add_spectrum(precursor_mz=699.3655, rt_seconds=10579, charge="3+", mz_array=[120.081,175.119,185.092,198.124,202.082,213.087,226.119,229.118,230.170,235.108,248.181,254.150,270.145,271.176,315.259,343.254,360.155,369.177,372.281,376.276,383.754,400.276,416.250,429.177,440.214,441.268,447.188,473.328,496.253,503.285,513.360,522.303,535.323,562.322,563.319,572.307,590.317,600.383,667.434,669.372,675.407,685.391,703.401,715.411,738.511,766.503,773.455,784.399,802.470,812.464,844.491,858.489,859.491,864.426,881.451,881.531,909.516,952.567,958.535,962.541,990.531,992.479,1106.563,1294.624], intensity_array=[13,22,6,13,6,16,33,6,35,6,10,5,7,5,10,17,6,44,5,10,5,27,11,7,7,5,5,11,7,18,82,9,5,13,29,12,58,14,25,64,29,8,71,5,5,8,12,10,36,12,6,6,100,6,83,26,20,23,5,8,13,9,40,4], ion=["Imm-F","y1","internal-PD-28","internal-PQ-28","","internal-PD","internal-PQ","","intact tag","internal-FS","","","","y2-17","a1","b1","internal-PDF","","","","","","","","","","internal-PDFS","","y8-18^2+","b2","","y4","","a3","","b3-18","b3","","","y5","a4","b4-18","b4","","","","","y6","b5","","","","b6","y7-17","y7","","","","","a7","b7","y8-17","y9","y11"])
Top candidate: [TMT6plex]-IC[Carbamidomethyl]SLVGMPQPDFSFLR
Probability correct: 0.99
Mods: a TMT 6/10/11-plex tag on the N-terminus and carbamidomethylation on C2
Theoretical neutral mass: 2095.0797 Da
Precursor error: -2.4 ppm
Backbone bonds with an ion: 12 of 15
From protein: 5'-3' exoribonuclease 1 (XRN1, Q8IZH2)
Protein positions: 1449-1464
Species: Homo sapiens
Neutral mass: 2095.075 Da

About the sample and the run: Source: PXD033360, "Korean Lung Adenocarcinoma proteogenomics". The sample material stems from Homo sapiens. The sample: material: lung tissue; clinical group: never-smoker lung adenocarcinoma without EGFR or ALK alteration; extract: tryptic peptides, high-pH reversed-phase fraction, global proteome; fraction: 1. Proteins were proteolysed with trypsin. Mass spectrometer: Q Exactive. Fragmentation method: HCD.